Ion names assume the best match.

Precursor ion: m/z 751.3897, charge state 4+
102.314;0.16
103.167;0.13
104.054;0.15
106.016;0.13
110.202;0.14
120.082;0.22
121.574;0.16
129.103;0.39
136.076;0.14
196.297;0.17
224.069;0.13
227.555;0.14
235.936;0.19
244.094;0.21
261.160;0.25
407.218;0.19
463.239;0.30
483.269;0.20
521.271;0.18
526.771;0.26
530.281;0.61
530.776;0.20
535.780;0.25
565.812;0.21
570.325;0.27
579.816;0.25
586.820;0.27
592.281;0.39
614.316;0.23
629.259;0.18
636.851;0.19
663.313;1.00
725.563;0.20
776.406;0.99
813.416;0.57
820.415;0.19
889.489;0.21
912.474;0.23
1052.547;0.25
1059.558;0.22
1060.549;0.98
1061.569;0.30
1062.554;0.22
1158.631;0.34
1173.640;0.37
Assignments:
y6	663.313
y7	776.406
y10	1060.549
b7	813.416
y1-H2O	129.103
y5	592.281
y11	1173.640
y4	463.239
b10-H2O++	526.771
y2	261.160
b10++	535.780
b10-H2O	1052.547
b5	614.316
b8	912.474
b2	244.094
y8	889.489
y10++	530.776
b7++	407.218
b16-H2O++	820.415
immonium M	104.054
Sequence: DQKEIAQVGTISANSDATIGNIIAEAMNK
Estimated confidence: fairly confident, 90%
Modified residues: none | Molecular formula: C125H212N36O47S | Calculated monoisotopic mass: 3001.5026 Da | Intensity explained: 59% | Bond coverage: 13 of 28 | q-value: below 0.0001 | Neutral mass: 3001.530 Da

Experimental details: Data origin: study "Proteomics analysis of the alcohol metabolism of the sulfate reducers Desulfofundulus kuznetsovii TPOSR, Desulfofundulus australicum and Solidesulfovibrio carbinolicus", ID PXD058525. Sample details: material: cells; genotype: wild type; treatment: electron donor: methanol; dose: 20 mM; medium: sulfate basal medium with cobalt and vitamin B12; time: mid-exponential phase. The enzyme used for digestion was trypsin. Recorded with HCD fragmentation (instrument: Orbitrap Exploris 480).